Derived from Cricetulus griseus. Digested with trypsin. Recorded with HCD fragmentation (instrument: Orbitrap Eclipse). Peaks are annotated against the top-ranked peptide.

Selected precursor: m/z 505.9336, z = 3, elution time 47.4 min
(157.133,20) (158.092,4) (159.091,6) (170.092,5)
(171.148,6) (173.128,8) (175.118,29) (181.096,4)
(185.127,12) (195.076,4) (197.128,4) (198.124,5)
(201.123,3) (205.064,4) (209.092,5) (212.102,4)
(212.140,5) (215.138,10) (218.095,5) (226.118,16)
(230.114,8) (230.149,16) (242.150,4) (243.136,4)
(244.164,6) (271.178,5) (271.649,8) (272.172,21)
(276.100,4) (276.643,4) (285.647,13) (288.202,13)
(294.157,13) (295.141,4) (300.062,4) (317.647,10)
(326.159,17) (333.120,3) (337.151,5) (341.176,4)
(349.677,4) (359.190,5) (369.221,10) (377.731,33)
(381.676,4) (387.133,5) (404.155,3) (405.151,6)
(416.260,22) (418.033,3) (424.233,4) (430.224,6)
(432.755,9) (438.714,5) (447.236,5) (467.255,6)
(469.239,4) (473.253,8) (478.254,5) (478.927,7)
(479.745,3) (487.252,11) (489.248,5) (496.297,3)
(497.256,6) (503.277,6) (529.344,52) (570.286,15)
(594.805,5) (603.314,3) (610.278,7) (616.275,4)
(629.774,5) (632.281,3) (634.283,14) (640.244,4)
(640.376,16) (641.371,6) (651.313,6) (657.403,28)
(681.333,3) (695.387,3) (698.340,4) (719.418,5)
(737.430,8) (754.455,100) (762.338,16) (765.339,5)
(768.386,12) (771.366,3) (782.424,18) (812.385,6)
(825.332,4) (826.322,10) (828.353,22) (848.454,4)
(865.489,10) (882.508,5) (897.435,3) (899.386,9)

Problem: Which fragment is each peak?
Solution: 158.092 y1-NH3 | 175.118 y1 | 198.124 int. QP-CO | 205.064 int. GM[+15.9949] | 212.140 b2-H2O | 226.118 int. QP | 230.149 b2 | 242.150 int. QL | 271.178 y2-NH3 | 276.100 int. M[+15.9949]Q | 288.202 y2 | 317.647 b6^2 | 333.120 int. GM[+15.9949]Q | 341.176 b3-H2O | 359.190 b3 | 369.221 y6-NH3^2 | 377.731 y6^2 | 381.676 b7^2 | 416.260 y3 | 430.224 b4 | 469.239 b5-H2O | 487.252 b5 | 529.344 y4 | 570.286 b6-CH4SO | 616.275 b6-H2O | 634.283 b6 | 640.376 y5-NH3 | 657.403 y5 | 698.340 b7-CH4SO | 737.430 y6-NH3 | 754.455 y6 | 762.338 b7 | 865.489 y7-NH3 | 882.508 y7

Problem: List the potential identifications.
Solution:
1. TKEAGM[+15.9949]QPQLQIR (high)

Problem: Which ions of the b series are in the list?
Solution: b2, b3, b4, b5, b6 and b7.

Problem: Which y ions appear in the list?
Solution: y1, y2, y3, y4, y5, y6 and y7.

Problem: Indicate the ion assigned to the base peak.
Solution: m/z 754.455 is due to y6, that is, the last 6 residues (PQLQIR), charge 1+.

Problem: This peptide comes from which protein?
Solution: Hypoxia up-regulated protein 1 (HYOU1, Q60432), residues 250 to 262 (other genes whose proteins hold it: 1).